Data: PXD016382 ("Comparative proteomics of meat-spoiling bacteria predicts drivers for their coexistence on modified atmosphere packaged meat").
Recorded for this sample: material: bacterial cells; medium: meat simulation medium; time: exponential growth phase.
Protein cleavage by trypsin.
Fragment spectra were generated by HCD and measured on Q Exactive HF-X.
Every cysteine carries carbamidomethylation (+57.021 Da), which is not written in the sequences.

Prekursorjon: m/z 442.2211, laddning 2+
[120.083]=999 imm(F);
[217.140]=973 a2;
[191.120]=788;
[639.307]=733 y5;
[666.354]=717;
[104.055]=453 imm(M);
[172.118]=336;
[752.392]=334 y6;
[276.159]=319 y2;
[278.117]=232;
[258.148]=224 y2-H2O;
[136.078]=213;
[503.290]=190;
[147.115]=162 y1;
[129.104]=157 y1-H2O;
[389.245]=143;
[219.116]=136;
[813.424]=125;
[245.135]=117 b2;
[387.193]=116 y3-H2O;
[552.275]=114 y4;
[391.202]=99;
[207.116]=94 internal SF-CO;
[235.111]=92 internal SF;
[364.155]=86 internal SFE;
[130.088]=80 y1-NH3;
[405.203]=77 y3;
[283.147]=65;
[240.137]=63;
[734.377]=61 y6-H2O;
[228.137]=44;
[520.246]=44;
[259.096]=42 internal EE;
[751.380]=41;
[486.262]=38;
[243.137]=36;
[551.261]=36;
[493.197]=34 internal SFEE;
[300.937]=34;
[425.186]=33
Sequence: MLSFEEK
How sure: very strong
Modifications: none
Error: +13.5 ppm
Matched intensity: 61%
Neutral mass: 882.428 Da
Residues the ladder does not order: none
Another precursor seems to contribute: AFYNLEK, 2+, precursor 442.74. Ions: b2 219.116, y3 389.245, y4 503.290, y5 666.354, y6 813.424